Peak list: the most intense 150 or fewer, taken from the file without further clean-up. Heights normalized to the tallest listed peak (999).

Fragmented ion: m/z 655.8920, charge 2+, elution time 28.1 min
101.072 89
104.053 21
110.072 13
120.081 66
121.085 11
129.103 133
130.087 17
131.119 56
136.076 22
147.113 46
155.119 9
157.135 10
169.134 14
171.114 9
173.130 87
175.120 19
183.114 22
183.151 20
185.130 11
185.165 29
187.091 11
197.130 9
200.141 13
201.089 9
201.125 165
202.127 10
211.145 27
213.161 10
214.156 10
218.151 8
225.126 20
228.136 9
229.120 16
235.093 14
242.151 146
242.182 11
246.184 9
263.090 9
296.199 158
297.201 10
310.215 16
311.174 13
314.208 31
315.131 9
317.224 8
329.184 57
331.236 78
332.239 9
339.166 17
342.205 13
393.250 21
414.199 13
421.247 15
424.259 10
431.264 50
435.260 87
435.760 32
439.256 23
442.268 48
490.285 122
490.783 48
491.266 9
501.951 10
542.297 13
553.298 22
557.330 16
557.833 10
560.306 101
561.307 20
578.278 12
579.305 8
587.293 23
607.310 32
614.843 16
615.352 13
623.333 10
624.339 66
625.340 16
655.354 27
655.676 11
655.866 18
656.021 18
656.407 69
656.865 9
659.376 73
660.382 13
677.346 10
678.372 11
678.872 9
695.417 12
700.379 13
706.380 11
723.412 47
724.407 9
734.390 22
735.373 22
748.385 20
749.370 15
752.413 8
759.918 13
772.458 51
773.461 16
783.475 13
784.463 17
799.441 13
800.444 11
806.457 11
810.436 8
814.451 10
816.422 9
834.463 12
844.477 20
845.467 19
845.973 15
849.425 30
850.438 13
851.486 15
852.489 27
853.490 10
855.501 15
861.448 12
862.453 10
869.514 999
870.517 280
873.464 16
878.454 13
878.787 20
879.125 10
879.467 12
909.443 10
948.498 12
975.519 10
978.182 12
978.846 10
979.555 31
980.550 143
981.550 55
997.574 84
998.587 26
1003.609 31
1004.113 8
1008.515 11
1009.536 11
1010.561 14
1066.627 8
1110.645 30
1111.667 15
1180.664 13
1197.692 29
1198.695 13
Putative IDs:
* LSIQPLVENAVK (99%)
Elemental formula: C59H103N15O18
Calculated monoisotopic mass: 1309.7606 Da
Precursor error: +6.8 ppm
Share of listed intensity explained: 71%
Bond coverage: 11 of 11
Residues the ladder does not order: none
What each peak is: 101.072 [imm. Q] | 129.103 [y1-H2O] | 130.087 [y1-NH3] | 147.113 [y1] | 171.114 [internal-AV] | 173.130 [a2] | 183.114 [b2-H2O] | 183.151 [internal-PL-CO] | 185.165 [internal-LV-CO] | 201.125 [b2] | 202.127 [b2 isotope] | 211.145 [internal-PL] | 213.161 [internal-LV] | 214.156 [internal-IQ-CO] | 229.120 [internal-VE] | 242.151 [internal-IQ] | 246.184 [y2] | 296.199 [b3-H2O] | 297.201 [b3-H2O isotope] | 310.215 [internal-PLV] | 311.174 [internal-SIQ-H2O] | 314.208 [b3] | 315.131 [internal-ENA] | 317.224 [y3] | 329.184 [internal-SIQ] | 342.205 [internal-LVE] | 414.199 [internal-VENA] | 424.259 [b4-H2O] | 431.264 [y4] | 435.260 [y8²⁺] | 435.760 [y8²⁺ isotope] | 439.256 [internal-PLVE] | 442.268 [b4] | 490.285 [y9-H2O²⁺] | 490.783 [y9-H2O²⁺ isotope] | 542.297 [y5-H2O] | 553.298 [internal-PLVEN] | 560.306 [y5] | 561.307 [y5 isotope] | 624.339 [internal-PLVENA] | 625.340 [internal-PLVENA isotope] | 659.376 [y6] | 660.382 [y6 isotope] | 772.458 [y7] | 773.461 [y7 isotope] | 852.489 [y8-NH3] | 853.490 [y8-NH3 isotope] | 869.514 [y8] | 870.517 [y8 isotope] | 979.555 [y9-H2O] | 980.550 [y9-NH3] | 981.550 [y9-NH3 isotope] | 997.574 [y9] | 1110.645 [y10] | 1180.664 [y11-NH3] | 1197.692 [y11] | 1198.695 [y11 isotope]

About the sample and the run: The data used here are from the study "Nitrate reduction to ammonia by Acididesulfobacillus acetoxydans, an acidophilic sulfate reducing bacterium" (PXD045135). The biological material was derived from Acididesulfobacillus acetoxydans. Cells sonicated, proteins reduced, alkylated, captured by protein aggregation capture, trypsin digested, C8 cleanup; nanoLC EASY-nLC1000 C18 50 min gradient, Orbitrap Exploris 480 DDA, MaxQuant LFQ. Sample details: strain: DSM 29876; material: cells; medium: anoxic basal medium with glycerol and yeast extract; time: mid-exponential phase; treatment: nitrate as electron acceptor (20 mM nitrate). Digestion protease: trypsin. The spectra come from Orbitrap Exploris 480, and fragmentation was by HCD.